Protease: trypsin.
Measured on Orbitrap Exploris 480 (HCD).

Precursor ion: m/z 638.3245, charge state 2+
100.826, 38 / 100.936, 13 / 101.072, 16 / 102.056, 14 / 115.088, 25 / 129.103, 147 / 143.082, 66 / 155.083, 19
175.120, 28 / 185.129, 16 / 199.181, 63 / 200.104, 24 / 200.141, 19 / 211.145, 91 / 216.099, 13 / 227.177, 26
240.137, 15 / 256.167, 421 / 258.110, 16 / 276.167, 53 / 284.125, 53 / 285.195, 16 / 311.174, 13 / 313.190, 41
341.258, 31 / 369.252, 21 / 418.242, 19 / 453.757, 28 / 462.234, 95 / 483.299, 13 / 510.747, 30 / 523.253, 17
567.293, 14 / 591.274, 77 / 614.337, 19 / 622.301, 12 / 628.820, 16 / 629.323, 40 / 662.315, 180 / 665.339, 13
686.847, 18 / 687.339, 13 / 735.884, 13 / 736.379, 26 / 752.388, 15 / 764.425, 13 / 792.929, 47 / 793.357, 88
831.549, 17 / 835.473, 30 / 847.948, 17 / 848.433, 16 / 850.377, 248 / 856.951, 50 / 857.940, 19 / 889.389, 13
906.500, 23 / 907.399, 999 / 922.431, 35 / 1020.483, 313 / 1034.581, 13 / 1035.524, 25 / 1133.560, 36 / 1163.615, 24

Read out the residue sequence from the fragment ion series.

For precursor m/z 638.3245 and charge 2+: neutral mass 1274.634 Da.

y series, C-terminal residue first, counted from water plus a proton (19.018):
y1 175.120: +156.102 = R
y2 276.167: +101.047 = T
y? 462.234: +186.067 = possibly W, or A + D, or E + G
y? 591.274: +129.040 = E
y? 662.315: +71.041 = A
y? 793.357: +131.042 = M
y? 850.377: +57.020 = G
y? 907.399: +57.022 = G
y? 1020.483: +113.084 = L/I
y? 1133.560: +113.077 = L/I
MH+ - last y ion: 142.08 = a gap consistent with A + A

b fragments, read from the N-terminus, starting with one proton (1.007):
b2 143.082: +142.075 = a gap consistent with A + A
b3 256.167: +113.085 = L/I
b4 369.252: +113.085 = L/I
b? 483.299: +114.047 = a gap consistent with N, or G + G
b? 614.337: +131.038 = M

Together the steps give <142.075>LLGGMAE<186.067>TR, with each open stretch written as its mass. Each L may be isoleucine.

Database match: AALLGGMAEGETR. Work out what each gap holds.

Gap 142.075 -> AA (142.074)
Gap 186.067 -> GE (186.064)
The peptide's calculated mass is 1274.629 Da.

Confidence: high
Ion assignments: 102.056 is Imm-E, 115.088 is a2+, 143.082 is b2+, 175.120 is y1+, 185.129 is int AL, 199.181 is int LL-CO, 227.177 is int LL, 256.167 is b3+, 258.110 is int AEG, 276.167 is y2+, 341.258 is a4+, 369.252 is b4+, 462.234 is y4+, 483.299 is b6+, 510.747 is y10++, 567.293 is y11++, 591.274 is y5+, 614.337 is b7+, 629.323 is prec-H2O++, 662.315 is y6+, 793.357 is y7+, 850.377 is y8+, 889.389 is y9-H2O+, 907.399 is y9+, 1020.483 is y10+, 1133.560 is y11+